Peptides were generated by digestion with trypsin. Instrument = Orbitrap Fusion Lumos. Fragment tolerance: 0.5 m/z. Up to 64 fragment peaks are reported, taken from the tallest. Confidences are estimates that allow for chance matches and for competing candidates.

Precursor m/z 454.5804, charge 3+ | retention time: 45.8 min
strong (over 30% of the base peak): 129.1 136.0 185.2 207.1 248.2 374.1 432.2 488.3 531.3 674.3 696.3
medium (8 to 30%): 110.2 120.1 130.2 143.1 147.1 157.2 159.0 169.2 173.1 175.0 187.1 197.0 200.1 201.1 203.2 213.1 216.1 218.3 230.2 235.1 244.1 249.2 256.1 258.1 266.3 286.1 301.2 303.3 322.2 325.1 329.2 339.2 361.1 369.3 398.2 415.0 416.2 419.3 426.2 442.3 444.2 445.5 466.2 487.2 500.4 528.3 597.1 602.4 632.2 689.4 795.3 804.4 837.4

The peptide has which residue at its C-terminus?
K (lysine).

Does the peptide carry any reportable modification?
No, none to report.

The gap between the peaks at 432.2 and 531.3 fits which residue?
Observed difference: 99.1. Matching residue: valine (V). Residue mass: 99.1.

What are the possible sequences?
LSSQAADSAVAITK 99%

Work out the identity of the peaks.
129.1 = y1-H2O+, 147.1 = y1+, 201.1 = b2+, 230.2 = y2-H2O+, 248.2 = y2+, 266.3 = y5++, 361.1 = y3+, 398.2 = b4-H2O+, 416.2 = b4+ or b9++, 432.2 = y4+, 487.2 = b5+, 531.3 = y5+, 602.4 = y6+, 689.4 = y7+, 804.4 = y8+